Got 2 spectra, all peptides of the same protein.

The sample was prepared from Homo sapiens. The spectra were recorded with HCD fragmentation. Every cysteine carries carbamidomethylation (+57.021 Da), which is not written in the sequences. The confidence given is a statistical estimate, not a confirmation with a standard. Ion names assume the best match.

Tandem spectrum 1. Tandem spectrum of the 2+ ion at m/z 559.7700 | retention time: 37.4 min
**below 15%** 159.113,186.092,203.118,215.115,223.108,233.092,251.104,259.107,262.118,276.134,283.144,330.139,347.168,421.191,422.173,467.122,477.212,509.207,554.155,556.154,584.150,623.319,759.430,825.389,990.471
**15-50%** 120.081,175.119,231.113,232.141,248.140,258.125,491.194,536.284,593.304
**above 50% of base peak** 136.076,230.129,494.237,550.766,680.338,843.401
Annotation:
  232.141 y2 +RG
  347.168 y3 +D
  494.237 y4 +F
  593.304 y5 +V
  680.338 y6 +S
  843.401 y7 +Y
  990.471 y8 +F
  276.134 b2 +QF
  215.115 y2-NH3
  330.139 y3-NH3
  477.212 y4-NH3
  825.389 y7-H2O
  258.125 b2-H2O
  259.107 b2-NH3
  421.191 b3-H2O
  422.173 b3-NH3
  509.207 b4-NH3
  248.140 a2
  550.766 parent-H2O^2+
  223.108 internal-YS-CO
  233.092 internal-YS-H2O
  251.104 internal-YS
  120.081 imm(F)
  136.076 imm(Y)
Likeliest peptide: QFYSVFDRG - firm

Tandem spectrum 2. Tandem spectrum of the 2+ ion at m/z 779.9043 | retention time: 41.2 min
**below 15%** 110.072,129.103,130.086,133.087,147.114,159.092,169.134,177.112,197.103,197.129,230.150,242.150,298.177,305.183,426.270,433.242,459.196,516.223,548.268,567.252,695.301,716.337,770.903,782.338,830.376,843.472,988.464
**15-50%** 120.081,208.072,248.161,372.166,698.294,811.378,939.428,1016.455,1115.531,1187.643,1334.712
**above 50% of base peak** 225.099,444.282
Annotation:
  147.114 y1 +K
  248.161 y2 +T
  444.282 y4 +PV
  843.472 y7 +NWV
  1187.643 y11
  1334.712 y12 +F
  225.099 b2 +SH
  372.166 b3 +F
  459.196 b4 +S
  516.223 b5 +G
  716.337 b7 +SL
  830.376 b8 +N
  1016.455 b9 +W
  1115.531 b10 +V
  129.103 y1-H2O
  130.086 y1-NH3
  230.150 y2-H2O
  426.270 y4-H2O
  197.103 a2
  988.464 a9
  770.903 parent-H2O^2+
  169.134 internal-VP-CO
  197.129 internal-VP
  298.177 internal-PVT
  110.072 imm(H)
  120.081 imm(F)
  159.092 imm(W)
Likeliest peptide: SHFSGSLNWVPVTK - firm

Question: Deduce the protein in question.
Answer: Cathepsin E (CTSE, P14091).

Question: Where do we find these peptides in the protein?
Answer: SHFSGSLNWVPVTK (239-252), QFYSVFDRG (377-385).

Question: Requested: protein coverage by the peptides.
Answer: In residues: 23 of 396, or 6%.